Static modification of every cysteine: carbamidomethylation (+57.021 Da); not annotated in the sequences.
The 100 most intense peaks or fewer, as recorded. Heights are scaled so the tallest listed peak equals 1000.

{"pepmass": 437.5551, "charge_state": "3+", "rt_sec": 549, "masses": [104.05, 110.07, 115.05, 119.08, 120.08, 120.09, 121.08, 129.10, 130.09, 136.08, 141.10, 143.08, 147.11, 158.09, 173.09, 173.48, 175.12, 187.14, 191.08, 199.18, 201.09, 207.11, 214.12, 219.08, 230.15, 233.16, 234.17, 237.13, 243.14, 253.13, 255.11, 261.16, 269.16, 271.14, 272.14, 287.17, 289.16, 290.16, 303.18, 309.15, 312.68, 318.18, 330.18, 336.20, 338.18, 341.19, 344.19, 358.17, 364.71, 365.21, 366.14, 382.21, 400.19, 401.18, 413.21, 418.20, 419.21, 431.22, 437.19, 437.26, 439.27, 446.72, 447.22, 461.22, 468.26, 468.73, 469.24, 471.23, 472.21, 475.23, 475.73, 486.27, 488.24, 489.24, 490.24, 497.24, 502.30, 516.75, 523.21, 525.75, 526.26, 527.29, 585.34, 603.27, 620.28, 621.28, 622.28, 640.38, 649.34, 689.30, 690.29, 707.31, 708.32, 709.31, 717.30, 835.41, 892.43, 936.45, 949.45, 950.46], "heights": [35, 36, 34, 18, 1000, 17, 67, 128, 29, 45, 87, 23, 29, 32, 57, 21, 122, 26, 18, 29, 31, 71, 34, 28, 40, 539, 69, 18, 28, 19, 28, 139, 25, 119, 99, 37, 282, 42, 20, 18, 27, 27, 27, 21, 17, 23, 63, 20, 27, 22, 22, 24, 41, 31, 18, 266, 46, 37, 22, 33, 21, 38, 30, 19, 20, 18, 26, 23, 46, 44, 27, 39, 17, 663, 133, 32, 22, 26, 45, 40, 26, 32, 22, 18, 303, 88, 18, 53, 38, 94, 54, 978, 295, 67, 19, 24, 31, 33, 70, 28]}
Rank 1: FLTK[GG]SMAENR
How sure: 0.99
Also possible: none in contention
Formula: C55H91N17O18S | Bond coverage: 8 of 9 | Organism: Mus musculus | Precursor neutral mass: 1309.643 Da
Fragment annotation:
immonium M 104.05
immonium F 120.08
immonium F isotope 121.08
y1-NH3 158.09
internal-AE-CO 173.09
y1 175.12
internal-SM-CO 191.08
internal-AE 201.09
internal-SM 219.08
a2 233.16
a2 isotope 234.17
b2 261.16
y2-NH3 272.14
y2 289.16
y2 isotope 290.16
internal-K[GG]S 330.18
b3-H2O 344.19
y3-H2O 400.19
y3-NH3 401.18
y3 418.20
y3 isotope 419.21
internal-K[GG]SM 461.22
y4-H2O 471.23
y4-NH3 472.21
y7 2+ 475.23
y7 2+ isotope 475.73
y4 489.24
y4 isotope 490.24
y8-H2O 2+ 516.75
y8 2+ 525.75
y8 2+ isotope 526.26
y5 620.28
y5 isotope 621.28
y5 2nd isotope 622.28
y6-H2O 689.30
y6-NH3 690.29
y6 707.31
y6 isotope 708.32
y7 949.45
y7 isotope 950.46

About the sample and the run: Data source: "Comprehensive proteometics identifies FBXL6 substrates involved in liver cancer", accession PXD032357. Species: Mus musculus. The digestion used trypsin. Instrument: Orbitrap Fusion; fragmentation: HCD.